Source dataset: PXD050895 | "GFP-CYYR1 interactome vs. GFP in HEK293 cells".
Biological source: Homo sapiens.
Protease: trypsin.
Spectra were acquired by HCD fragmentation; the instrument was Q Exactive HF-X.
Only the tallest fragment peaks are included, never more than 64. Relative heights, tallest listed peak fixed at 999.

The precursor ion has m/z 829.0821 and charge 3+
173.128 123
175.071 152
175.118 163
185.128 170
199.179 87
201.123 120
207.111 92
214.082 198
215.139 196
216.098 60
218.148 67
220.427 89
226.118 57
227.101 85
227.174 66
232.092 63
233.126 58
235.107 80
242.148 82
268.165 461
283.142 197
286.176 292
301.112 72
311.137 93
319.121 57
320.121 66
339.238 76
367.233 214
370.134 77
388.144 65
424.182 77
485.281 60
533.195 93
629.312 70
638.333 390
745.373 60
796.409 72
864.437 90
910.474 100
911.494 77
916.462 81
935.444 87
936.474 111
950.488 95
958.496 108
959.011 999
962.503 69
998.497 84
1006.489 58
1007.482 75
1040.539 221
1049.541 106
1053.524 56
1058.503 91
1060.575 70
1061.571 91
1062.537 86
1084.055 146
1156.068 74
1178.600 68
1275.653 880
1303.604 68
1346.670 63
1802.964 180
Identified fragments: {"1303.604": "y10", "916.462": "y15++", "235.107": "b2 +FS", "638.333": "y5-NH3", "864.437": "y14-NH3++", "1053.524": "y17-NH3++", "207.111": "a2"}
Peptide candidates: {"FSQQYSTIVKDYELQLMTYK": "uncertain"}
Neutral mass: 2484.224 Da